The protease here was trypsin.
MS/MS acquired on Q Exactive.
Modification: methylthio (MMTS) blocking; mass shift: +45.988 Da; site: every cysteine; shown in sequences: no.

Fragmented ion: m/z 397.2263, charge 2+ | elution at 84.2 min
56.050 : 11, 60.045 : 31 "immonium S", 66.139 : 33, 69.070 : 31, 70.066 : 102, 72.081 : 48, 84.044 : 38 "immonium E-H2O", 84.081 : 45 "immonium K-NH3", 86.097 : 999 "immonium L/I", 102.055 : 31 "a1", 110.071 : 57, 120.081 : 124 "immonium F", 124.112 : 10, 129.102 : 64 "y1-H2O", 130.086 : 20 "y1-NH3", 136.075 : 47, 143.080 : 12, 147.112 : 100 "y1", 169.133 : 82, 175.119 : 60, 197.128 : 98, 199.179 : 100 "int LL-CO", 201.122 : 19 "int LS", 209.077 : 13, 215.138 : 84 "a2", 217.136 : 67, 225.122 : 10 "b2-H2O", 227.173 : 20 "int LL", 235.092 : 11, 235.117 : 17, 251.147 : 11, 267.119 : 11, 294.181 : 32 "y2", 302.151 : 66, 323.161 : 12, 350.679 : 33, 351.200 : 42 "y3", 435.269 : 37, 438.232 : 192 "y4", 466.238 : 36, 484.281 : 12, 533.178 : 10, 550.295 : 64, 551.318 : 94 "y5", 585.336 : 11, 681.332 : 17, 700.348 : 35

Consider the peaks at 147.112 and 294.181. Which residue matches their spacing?
The difference is 147.069, which corresponds to phenylalanine (F), residue mass 147.068.

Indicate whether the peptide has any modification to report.
No, none.

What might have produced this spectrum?
ELLSGFK
Est. probability: 99%

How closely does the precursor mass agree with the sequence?
The calculated value is m/z 397.2264, and the resulting error is -0.1 ppm.

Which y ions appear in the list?
y1, y2, y3, y4 and y5.